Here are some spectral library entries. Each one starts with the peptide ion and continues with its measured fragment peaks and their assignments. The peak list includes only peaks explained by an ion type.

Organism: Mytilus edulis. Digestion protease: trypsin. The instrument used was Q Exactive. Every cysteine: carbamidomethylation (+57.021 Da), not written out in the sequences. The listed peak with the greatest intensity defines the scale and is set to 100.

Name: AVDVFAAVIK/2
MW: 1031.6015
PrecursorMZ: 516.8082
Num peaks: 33
72.0812 70 immonium V
84.0810 11 immonium K-17
86.0967 54 immonium L/I
88.0394 1 immonium D
120.0806 26 immonium F
129.1020 17 y(1)-18
130.0863 7 y(1)-17
143.1176 100 a(2)
147.1127 14 y(1)
171.1124 33 b(2)
187.1071 14 VD-28 internal
191.1175 1 FA-28 internal
215.1022 9 VD internal
219.1128 8 FA internal
242.1493 4 AAV internal
242.1867 1 y(2)-18
247.1436 1 VF internal
260.1963 14 y(2)
286.1392 27 b(3)
290.1487 13 FAA internal
314.1734 1 VDV internal
318.1787 4 VFA internal
355.2329 1 AAVI internal
359.2659 6 y(3)
362.1698 8 DVF internal
389.2162 11 VFAA internal
430.3046 6 y(4)
433.2074 14 DVFA internal
501.3381 8 y(5)
603.3148 9 b(6)
648.4079 19 y(6)
747.4717 7 y(7)
862.5020 26 y(8)
Match confidence: 99%

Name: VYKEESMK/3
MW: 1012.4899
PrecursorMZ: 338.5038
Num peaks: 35
72.0812 100 immonium V
74.0604 2 y(1)^2+
84.0447 5 immonium E-18
84.0811 62 immonium K-17
101.1075 2 immonium K
102.0551 4 immonium E
104.0530 7 immonium M
129.1021 84 y(1)-18
130.0862 16 y(1)-17
136.0755 61 immonium Y
147.1126 21 y(1)
191.0844 2 SM-28 internal
219.0791 1 SM internal
231.0964 1 EE-28 internal
235.1438 3 a(2)
241.0814 2 EE-18 internal
259.0910 2 EE internal
260.1427 1 y(2)-18
278.1528 6 y(2)
292.1655 4 YK internal
328.1133 6 EES-18 internal
346.1237 5 EES internal
347.1735 1 y(3)-18
365.1848 11 y(3)
367.6723 7 y(6)-17^2+
376.1862 7 y(6)^2+
421.2082 2 YKE internal
457.7179 5 y(7)^2+
474.2209 1 KEES internal
476.2163 4 y(4)-18
494.2268 6 y(4)
605.2585 9 y(5)-18
623.2693 28 y(5)
733.3529 2 y(6)-18
751.3645 13 y(6)
Match confidence: 99%

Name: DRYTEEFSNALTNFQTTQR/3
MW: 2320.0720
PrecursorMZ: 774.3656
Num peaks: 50
175.1184 21 y(1)
186.0868 4 NA internal
202.0815 3 SN internal
215.1383 4 LT internal
216.0968 8 TN internal
255.1079 9 b(2)-17
272.1339 3 b(2)
273.1173 3 SNA internal
276.1318 2 FQ internal
286.1499 7 y(2)-17
299.1700 2 NAL internal
303.1756 13 y(2)
390.1744 2 NFQ internal
404.2250 12 y(3)
505.2708 30 y(4)
505.7188 2 b(8)-18^2+
514.7162 2 b(8)^2+
536.2405 8 b(4)
550.2570 2 RYTE internal
607.2591 29 b(10)^2+
615.3135 3 y(5)-18
616.3052 8 y(5)-17
633.3293 34 y(5)
637.2935 3 a(5)
665.2897 22 b(5)
763.3666 3 y(6)-17
764.3821 2 y(13)^2+
780.3962 40 y(6)
794.3279 60 b(6)
877.4140 10 y(7)-17
894.4400 58 y(7)
913.4067 10 a(7)
923.3777 2 b(7)-18
941.4028 24 b(7)
977.4651 3 y(8)-18
978.4688 21 y(8)-17
995.4860 100 y(8)
1000.4286 7 a(8)
1010.4160 27 b(8)-18
1028.4241 21 b(8)
1090.5579 9 y(9)-18
1091.5455 10 y(9)-17
1108.5703 27 y(9)
1114.4706 7 a(9)
1142.4668 28 b(9)
1162.5852 3 y(10)-17
1179.5933 9 y(10)
1185.5161 33 a(10)
1213.5095 38 b(10)
1326.5984 11 b(11)
Match confidence: 99%

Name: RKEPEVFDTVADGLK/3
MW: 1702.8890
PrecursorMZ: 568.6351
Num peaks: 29
120.0804 74 immonium F
129.1018 53 y(1)-18
130.0854 17 y(1)-17
147.1122 37 y(1)
244.0926 12 ADG internal
285.2003 7 b(2)
311.6678 7 b(5)-18^2+
317.2173 67 y(3)
320.6719 30 b(5)^2+
326.1690 19 PEV internal
370.2088 26 b(6)^2+
396.2324 17 b(3)-18
414.2452 26 b(3)
432.2429 28 y(4)
501.2555 7 b(8)^2+
503.2808 74 y(5)
602.3482 40 y(6)
612.3440 30 a(5)
640.3382 100 b(5)
703.3979 64 y(7)
711.4147 40 a(6)
739.4083 52 b(6)
800.4103 17 y(8)-18
818.4247 93 y(8)
886.4734 13 b(7)
965.4884 51 y(9)
1001.5059 17 b(8)
1064.5602 7 y(10)
1084.5341 14 b(9)-18
Match confidence: 99%

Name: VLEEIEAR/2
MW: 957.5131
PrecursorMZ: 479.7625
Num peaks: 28
72.0809 65 immonium V
84.0444 6 immonium E-18
86.0964 100 immonium L/I
102.0547 6 immonium E
112.0867 2 immonium R-17
158.0914 4 y(1)-17
175.1181 19 y(1)
185.1638 69 a(2)
213.1586 18 b(2)
215.1380 10 LE-28 internal
229.1295 4 y(2)-17
231.0965 2 EE-28 internal
241.0812 3 EE-18 internal
243.1323 11 LE internal
246.1548 28 y(2)
259.0911 6 EE internal
342.2003 2 b(3)
354.1641 3 LEE-18 internal
357.1870 2 y(3)-18
358.1718 2 y(3)-17
372.1735 5 LEE internal
375.1959 11 y(3)
488.2802 19 y(4)
599.3168 4 y(5)-18
617.3214 31 y(5)
728.3528 9 y(6)-18
746.3635 74 y(6)
859.4470 15 y(7)
Match confidence: 99%